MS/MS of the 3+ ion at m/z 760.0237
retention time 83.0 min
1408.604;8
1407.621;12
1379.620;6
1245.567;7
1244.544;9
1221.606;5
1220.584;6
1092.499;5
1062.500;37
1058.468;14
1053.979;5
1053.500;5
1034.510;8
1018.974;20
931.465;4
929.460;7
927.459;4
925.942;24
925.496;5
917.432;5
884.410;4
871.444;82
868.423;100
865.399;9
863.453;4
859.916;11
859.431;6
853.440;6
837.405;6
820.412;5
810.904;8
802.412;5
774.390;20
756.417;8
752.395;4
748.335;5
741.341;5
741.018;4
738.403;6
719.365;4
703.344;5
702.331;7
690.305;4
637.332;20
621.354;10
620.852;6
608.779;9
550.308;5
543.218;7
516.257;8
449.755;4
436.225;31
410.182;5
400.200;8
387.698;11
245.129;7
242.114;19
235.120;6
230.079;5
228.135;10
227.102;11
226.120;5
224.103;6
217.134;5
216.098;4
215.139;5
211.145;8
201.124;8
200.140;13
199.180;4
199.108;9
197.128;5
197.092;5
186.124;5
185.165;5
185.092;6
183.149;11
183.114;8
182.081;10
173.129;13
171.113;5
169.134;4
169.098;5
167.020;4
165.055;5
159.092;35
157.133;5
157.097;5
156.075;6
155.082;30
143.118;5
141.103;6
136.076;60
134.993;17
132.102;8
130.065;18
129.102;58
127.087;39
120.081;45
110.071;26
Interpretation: GPSWDPFRDWYPHSRLFD (prob. 99%)
Calculated mass: 2277.0392 Da | Error: +4.4 ppm | Matched intensity: 62% | Bond coverage: 10 of 17 | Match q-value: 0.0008 | Precursor neutral mass: 2277.049 Da | Order not shown by the fragments: P6-D9, S14-D18
Peaks accounted for:
| m/z | ion |
|---|---|
| 110.071 | imm H |
| 120.081 | imm F |
| 127.087 | a2 |
| 136.076 | imm Y |
| 155.082 | b2 |
| 157.097 | internal-PS-CO |
| 159.092 | imm W |
| 185.092 | internal-PS |
| 217.134 | internal-PF-CO |
| 224.103 | b3-H2O |
| 235.120 | internal-PH |
| 242.114 | b3 |
| 245.129 | internal-PF |
| 387.698 | y6++ |
| 410.182 | b4-H2O |
| 436.225 | y7++ |
| 516.257 | internal-DPFR |
| 543.218 | b5 |
| 637.332 | y5 |
| 738.403 | internal-PHSRLF |
| 741.018 | y17+++ |
| 774.390 | y6 |
| 853.440 | y7-H2O |
| 859.916 | y13-NH3++ |
| 865.399 | internal-PFRDWY |
| 868.423 | y13++ |
| 871.444 | y7 |
| 917.432 | y14-NH3++ |
| 925.942 | y14++ |
| 1018.974 | y15++ |
| 1034.510 | y8 |
| 1053.500 | y16-H2O++ |
| 1053.979 | y16-NH3++ |
| 1058.468 | b9 |
| 1062.500 | y16++ |
| 1220.584 | y9 |
| 1244.544 | b10 |
| 1379.620 | a11 |
| 1407.621 | b11 |

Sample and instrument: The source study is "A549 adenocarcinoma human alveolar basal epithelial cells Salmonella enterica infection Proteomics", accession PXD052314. Organisms in this study: Escherichia coli and Homo sapiens. A549 cells infected with Salmonella enterica; MAPP proteasome-peptide isolation, proteasome pull-down and whole-cell extract; trypsin digestion for shotgun; label-free LC-MS/MS on Orbitrap Exploris 480. No protease was added before measurement. Fragmentation: HCD; instrument: Orbitrap Exploris 480.